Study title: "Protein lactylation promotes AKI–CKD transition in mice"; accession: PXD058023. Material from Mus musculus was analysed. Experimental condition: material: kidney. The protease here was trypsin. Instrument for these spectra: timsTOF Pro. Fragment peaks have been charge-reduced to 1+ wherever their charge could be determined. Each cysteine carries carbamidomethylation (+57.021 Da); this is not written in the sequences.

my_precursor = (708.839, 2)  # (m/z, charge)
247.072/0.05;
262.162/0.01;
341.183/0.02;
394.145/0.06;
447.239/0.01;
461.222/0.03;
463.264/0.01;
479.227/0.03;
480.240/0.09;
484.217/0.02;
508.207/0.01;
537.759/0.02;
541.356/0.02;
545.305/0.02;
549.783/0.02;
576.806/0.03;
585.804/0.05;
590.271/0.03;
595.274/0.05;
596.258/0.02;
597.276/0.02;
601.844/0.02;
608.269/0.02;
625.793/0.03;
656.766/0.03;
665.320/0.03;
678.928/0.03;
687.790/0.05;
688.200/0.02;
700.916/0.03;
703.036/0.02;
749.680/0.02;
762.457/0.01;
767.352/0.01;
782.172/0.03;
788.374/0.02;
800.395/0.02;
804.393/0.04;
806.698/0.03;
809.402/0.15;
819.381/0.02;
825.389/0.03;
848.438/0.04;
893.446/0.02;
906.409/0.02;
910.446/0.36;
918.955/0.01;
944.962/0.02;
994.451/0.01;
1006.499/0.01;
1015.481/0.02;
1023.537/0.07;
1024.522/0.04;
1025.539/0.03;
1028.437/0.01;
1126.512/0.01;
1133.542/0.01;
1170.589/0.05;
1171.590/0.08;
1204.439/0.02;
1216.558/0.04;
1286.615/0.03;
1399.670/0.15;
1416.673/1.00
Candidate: MDFLTK(+86.04)DGFEK [good]
Formula: C64H97N13O21S
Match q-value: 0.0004
Protein's organism: Mus musculus
Neutral mass: 1415.663 Da
Cleavage: one end was not made by the enzyme
Order taken from the database: M1-D2, F9-K11
Labelled peaks:
  1416.673 prec+
  910.446 y(7)+
  809.402 y(6)+
  480.240 y(4)+
  1023.537 y(8)+
  394.145 b(3)+
  1170.589 y(9)+
  247.072 b(2)+
  595.274 y(5)+
  585.804 y(9)++
  804.393 b(6)-H2O+
  590.271 b(5)-H2O+
  576.806 y(9)-H2O++
  608.269 b(5)+
  994.451 b(8)+
  1006.499 y(8)-NH3+